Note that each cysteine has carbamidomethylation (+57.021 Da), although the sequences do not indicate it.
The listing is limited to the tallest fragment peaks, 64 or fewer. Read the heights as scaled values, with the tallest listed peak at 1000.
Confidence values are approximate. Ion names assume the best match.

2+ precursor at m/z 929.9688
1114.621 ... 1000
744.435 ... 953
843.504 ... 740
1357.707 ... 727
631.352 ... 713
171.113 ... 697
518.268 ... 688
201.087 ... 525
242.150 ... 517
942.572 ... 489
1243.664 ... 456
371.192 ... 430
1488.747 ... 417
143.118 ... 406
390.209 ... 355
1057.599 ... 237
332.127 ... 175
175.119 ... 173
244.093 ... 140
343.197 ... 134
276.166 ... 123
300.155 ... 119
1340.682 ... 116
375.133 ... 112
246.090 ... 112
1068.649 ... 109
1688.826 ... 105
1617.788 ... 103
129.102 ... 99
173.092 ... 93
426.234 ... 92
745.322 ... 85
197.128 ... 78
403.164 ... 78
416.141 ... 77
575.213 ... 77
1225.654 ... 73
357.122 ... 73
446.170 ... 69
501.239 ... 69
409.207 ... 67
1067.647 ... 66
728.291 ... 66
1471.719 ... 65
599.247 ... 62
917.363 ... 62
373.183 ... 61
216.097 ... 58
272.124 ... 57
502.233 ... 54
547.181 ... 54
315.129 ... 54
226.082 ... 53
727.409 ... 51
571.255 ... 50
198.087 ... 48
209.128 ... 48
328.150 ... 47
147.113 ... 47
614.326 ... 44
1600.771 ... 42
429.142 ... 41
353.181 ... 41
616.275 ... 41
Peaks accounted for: {"175.119": "y1 +R", "276.166": "y2 +T", "390.209": "y3 +N", "518.268": "y4 +Q", "631.352": "y5 +L", "744.435": "y6 +L", "843.504": "y7 +V", "942.572": "y8 +V", "1057.599": "y9 +D", "1114.621": "y10 +G", "1243.664": "y11 +E", "1357.707": "y12 +N", "1488.747": "y13 +M", "1617.788": "y14 +E", "1688.826": "y15 +A", "171.113": "b2 +AV", "242.150": "b3 +A", "371.192": "b4 +E", "502.233": "b5 +M", "616.275": "b6 +N", "745.322": "b7 +E", "917.363": "b9 +GD", "373.183": "y3-NH3", "501.239": "y4-NH3", "614.326": "y5-NH3", "727.409": "y6-NH3", "1225.654": "y11-H2O", "1340.682": "y12-NH3", "1471.719": "y13-NH3", "1600.771": "y14-NH3", "353.181": "b4-H2O", "599.247": "b6-NH3", "728.291": "b7-NH3", "143.118": "a2", "343.197": "a4", "173.092": "internal AE-CO", "198.087": "internal NT-H2O", "201.087": "internal AE", "216.097": "internal NT", "226.082": "internal NE-H2O", "244.093": "internal NE", "246.090": "internal MN", "272.124": "internal GDV", "300.155": "internal VAE", "332.127": "internal AEM", "357.122": "internal EMN-H2O", "375.133": "internal EMN", "416.141": "internal NEGD", "446.170": "internal AEMN"}
What it could be:
- AVAEMNEGDVVLLQNTR - 0.99
Modifications: none | Elemental formula: C77H131N23O28S | Precursor mass error: -1.3 ppm | Explained intensity: 92% | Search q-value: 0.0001 | Source protein: Phosphoglycerate kinase (pgk, C7GDN2) | Species: Roseburia intestinalis | Neutral mass: 1857.923 Da | Order taken from the database: A1-V2

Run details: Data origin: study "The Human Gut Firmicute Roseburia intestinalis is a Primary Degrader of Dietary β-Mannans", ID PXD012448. organism=Roseburia intestinalis L1-82. Sample conditions: strain: L1-82; genome: PRJNA30005; medium: YCFA with 0.5% glucose; time: mid-exponential phase. The proteins were cleaved with trypsin. Recorded with HCD fragmentation (instrument: Q Exactive).